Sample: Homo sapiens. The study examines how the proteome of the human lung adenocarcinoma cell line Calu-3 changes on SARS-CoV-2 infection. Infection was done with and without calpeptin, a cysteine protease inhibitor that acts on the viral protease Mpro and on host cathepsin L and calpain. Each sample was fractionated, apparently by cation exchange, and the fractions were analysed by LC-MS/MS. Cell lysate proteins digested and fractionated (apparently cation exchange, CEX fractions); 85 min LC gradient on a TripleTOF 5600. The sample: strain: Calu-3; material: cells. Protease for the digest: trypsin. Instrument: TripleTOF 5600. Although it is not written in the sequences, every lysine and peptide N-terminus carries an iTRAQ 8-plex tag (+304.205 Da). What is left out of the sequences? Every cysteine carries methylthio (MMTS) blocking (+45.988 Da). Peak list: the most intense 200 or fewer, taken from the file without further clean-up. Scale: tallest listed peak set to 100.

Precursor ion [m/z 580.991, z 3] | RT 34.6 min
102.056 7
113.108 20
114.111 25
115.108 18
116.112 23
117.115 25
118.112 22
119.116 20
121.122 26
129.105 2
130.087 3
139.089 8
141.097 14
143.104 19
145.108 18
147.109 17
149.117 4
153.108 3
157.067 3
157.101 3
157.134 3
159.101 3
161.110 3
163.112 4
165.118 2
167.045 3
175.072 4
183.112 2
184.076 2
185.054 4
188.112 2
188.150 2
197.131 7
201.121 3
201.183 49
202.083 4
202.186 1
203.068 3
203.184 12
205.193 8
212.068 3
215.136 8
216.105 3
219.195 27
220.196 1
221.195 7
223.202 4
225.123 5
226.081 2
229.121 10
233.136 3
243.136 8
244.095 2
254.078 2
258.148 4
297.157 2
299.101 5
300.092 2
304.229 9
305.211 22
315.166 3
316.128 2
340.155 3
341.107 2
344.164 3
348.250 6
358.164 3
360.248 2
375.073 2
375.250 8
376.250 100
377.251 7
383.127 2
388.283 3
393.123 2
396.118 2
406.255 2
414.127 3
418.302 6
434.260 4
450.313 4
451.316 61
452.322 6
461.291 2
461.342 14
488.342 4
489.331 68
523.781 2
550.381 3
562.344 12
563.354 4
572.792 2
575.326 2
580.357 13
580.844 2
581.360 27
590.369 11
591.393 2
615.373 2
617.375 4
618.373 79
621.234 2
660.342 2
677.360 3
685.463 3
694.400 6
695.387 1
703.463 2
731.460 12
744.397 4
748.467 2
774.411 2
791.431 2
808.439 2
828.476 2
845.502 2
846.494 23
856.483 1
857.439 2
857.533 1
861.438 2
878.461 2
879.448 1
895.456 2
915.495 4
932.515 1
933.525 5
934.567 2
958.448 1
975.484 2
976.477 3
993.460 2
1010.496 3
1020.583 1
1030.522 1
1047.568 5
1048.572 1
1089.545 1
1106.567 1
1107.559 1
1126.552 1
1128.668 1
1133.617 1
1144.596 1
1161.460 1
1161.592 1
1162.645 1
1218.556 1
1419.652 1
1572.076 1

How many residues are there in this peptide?
Residues: 10.

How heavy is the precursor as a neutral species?
The value is 1739.951 Da, the product of (m/z − 1.00728) and 3.

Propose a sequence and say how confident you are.
ALELDSNNEK, firm

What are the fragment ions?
{"451.316": "y1", "694.400": "y3", "808.439": "y4", "1010.496": "y6", "376.250": "b1", "489.331": "b2", "618.373": "b3", "731.460": "b4", "846.494": "b5", "933.525": "b6", "1047.568": "b7", "1161.592": "b8", "562.344": "y2-H2O", "791.431": "y4-NH3", "878.461": "y5-NH3", "993.460": "y6-NH3", "1106.567": "y7-NH3", "828.476": "b5-H2O", "915.495": "b6-H2O", "1030.522": "b7-NH3", "1144.596": "b8-NH3", "348.250": "a1", "461.342": "a2", "590.369": "a3", "703.463": "a4", "202.083": "int(SN)", "305.211": "cleaved tag", "113.108": "reporter ion", "114.111": "reporter ion", "115.108": "reporter ion", "116.112": "reporter ion", "117.115": "reporter ion", "118.112": "reporter ion", "119.116": "reporter ion", "121.122": "reporter ion", "377.251": "b1 iso1", "452.322": "y1 iso1", "1048.572": "b7 iso1"}

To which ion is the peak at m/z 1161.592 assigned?
The peak at m/z 1161.592 belongs to b8, i.e. the first 8 residues (ALELDSNN), charge 1+.

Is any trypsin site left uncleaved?
No missed cleavages.